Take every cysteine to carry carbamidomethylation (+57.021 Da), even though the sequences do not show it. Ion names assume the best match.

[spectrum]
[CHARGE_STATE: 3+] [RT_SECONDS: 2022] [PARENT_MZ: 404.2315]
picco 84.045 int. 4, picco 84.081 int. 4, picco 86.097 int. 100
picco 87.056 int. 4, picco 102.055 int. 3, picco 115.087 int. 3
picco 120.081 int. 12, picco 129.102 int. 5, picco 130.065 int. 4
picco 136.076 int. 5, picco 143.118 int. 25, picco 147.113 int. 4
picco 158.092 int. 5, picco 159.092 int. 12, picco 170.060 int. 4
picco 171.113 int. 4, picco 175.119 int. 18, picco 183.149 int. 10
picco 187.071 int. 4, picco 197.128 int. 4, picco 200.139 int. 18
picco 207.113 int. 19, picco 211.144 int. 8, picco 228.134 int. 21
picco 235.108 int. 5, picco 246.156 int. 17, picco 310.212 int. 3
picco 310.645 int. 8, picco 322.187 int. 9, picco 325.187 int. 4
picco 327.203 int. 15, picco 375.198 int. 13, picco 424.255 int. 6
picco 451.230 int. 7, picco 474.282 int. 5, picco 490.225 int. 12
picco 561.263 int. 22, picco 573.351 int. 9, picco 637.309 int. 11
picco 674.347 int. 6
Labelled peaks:
175.119: y1 +R
246.156: y2 +A
375.198: y3 +E
490.225: y4 +D
561.263: y5 +A
674.347: y6 +I
228.134: b2 +NI
327.203: b3 +V
424.255: b4 +P
158.092: y1-17
87.056: a1
200.139: a2
183.149: internal PI-28
187.071: internal AD
197.128: internal VP
211.144: internal PI
310.212: internal IVP
84.045: imm. E-18
86.097: imm. L/I
102.055: imm. E
Sequence: NIVPIIADEAR, firm
Modified residues: none
Calculated monoisotopic mass: 1209.6717 Da
Precursor mass error: +0.8 ppm
Bond coverage: 9 of 10
Measured neutral mass: 1209.673 Da
Order not fixed by the main ion series: N1-I2

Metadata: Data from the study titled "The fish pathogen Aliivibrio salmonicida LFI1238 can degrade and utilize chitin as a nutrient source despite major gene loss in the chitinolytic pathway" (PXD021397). Species of origin: Aliivibrio salmonicida LFI1238. The digesting enzyme was trypsin. Fragmentation was carried out by HCD, with Q Exactive as the instrument.